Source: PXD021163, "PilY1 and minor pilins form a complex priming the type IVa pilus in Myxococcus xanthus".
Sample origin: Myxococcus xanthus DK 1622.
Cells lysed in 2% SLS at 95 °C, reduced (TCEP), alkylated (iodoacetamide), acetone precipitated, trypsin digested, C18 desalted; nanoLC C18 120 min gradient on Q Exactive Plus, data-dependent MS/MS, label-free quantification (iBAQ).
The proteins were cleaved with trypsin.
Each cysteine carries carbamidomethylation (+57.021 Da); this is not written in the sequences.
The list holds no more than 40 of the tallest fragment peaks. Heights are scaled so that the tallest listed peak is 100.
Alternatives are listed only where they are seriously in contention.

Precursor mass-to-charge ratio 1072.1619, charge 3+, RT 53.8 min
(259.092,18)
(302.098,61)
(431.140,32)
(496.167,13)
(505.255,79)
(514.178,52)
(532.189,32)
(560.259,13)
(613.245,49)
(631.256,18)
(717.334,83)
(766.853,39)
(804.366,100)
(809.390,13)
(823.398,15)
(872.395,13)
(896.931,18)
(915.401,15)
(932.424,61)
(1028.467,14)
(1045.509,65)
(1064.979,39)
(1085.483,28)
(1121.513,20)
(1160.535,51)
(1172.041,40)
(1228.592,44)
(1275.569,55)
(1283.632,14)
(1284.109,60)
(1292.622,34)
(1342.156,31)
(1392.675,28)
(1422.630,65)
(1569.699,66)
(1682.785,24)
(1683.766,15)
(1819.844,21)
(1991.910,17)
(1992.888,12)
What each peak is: y4 (505.255); y6 (717.334); y7 (804.366); y8 (932.424); y9 (1045.509); y10 (1160.535); y11 (1275.569); y12 (1422.630); y13 (1569.699); y14 (1682.785); y15 (1819.844); y18++ (1064.979); y19++ (1121.513); y20++ (1172.041); y21++ (1228.592); y22++ (1292.622); y23++ (1342.156); y24++ (1392.675); b3 (302.098); b4 (431.140); b5 (532.189); b6 (631.256); b8 (872.395); b14++ (766.853); b15++ (823.398); b16++ (896.931); b19++ (1085.483); y8-NH3 (915.401); y22-NH3++ (1284.109); b5-H2O (514.178); b6-H2O (613.245); internal EE (259.092)
Interpretation: DGEETVQLTIHGDHLFFDDLQSPDAQMR - almost certain, 99%
Formula: C138H208N38O49S; Theoretical neutral mass: 3213.4673 Da; Organism: Myxococcus xanthus